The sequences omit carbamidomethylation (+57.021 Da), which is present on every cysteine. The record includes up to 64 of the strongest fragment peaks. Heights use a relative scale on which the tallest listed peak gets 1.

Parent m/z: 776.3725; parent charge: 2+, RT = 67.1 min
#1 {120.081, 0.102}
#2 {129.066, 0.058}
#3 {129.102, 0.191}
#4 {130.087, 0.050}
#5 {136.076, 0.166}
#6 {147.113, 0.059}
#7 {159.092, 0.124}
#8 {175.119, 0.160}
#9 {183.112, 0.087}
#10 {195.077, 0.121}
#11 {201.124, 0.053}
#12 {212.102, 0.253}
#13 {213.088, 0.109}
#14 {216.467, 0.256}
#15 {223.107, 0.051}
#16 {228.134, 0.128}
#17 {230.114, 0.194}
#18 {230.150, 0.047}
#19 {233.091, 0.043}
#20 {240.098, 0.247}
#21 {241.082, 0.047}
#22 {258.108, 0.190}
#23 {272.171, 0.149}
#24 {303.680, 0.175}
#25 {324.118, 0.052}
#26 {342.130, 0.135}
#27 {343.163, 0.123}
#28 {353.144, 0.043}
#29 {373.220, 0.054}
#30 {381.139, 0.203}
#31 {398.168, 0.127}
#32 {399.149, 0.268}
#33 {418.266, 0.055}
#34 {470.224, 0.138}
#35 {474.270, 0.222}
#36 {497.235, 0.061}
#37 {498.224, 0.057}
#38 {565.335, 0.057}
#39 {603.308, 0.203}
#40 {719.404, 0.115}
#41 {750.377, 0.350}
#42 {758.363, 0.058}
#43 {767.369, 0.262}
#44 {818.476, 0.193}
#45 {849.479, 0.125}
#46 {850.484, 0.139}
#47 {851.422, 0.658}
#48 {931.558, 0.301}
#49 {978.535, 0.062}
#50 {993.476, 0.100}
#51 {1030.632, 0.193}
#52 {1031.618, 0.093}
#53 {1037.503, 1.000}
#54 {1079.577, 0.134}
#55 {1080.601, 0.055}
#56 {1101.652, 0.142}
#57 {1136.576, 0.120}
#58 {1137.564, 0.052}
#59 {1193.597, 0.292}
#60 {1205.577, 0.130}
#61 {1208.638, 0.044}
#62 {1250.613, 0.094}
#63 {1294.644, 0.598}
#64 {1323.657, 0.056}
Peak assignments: 175.119 y1 +R, 272.171 y2 +P, 373.220 y3 +T, 474.270 y4 +T, 603.308 y5 +E, 750.377 y6 +F, 851.422 y7 +T, 1037.503 y8 +W, 1136.576 y9 +V, 1193.597 y10 +G, 1294.644 y11 +T, 258.108 b2 +QE, 240.098 b2-H2O, 241.082 b2-NH3, 342.130 b3-NH3, 398.168 b4-H2O, 399.149 b4-NH3, 497.235 b5-H2O, 498.224 b5-NH3, 230.114 a2, 767.369 prec-H2O++, 120.081 immonium F, 159.092 immonium W
Candidate: QETGVWTFETTPR 0.99
Molecular formula: C69H102N18O23
Precursor error: -3.9 ppm
Matched intensity: 55%
Backbone bonds with an ion: 11 of 12
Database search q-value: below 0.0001
Organism: Streptococcus mutans
Order taken from the database: Q1-E2

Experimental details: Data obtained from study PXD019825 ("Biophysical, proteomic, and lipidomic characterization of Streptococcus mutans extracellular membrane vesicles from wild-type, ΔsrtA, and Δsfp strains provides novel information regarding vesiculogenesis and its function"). Source species: Streptococcus mutans serotype C. Recorded for this sample: material: cytoplasmic membrane; medium: Terleckyj defined medium; genotype: wild type. Peptides were produced with trypsin as the protease. Data were collected on Q Exactive HF.